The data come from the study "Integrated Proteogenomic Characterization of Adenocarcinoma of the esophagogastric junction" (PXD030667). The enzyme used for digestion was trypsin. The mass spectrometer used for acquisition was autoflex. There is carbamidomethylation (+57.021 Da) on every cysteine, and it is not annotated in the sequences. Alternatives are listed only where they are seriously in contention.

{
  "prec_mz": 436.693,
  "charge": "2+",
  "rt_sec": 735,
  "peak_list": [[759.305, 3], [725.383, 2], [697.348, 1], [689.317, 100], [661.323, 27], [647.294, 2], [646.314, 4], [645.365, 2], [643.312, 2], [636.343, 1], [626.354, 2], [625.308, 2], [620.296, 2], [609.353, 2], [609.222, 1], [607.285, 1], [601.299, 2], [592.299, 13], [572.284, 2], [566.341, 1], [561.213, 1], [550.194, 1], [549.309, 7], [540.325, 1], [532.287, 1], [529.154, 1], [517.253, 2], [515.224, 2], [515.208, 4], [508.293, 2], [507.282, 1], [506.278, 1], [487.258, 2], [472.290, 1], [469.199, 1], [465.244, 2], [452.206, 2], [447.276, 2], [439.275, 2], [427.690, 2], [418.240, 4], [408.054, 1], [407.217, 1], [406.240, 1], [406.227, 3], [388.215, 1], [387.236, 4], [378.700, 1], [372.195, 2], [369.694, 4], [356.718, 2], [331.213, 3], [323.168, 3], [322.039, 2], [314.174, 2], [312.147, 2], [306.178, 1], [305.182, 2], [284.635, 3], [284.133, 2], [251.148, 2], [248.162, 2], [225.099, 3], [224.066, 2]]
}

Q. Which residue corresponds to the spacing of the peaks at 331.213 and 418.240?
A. Measured gap 87.027 versus residue mass 87.032: a match to serine (S).

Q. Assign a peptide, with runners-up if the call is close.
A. LS[Phospho]SSSGVR [0.95]

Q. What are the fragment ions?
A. 331.213 is y3, 418.240 is y4, 592.299 is y6, 759.305 is y7, 487.258 is y5-H2O, 661.323 is y7-H3PO4, 427.690 is precursor-H2O 2+

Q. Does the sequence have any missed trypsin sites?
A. None present.

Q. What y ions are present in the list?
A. y3, y4, y6 and y7.

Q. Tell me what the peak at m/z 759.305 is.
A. m/z 759.305 is due to y7, that is, the last 7 residues (SSSSGVR), charge 1+.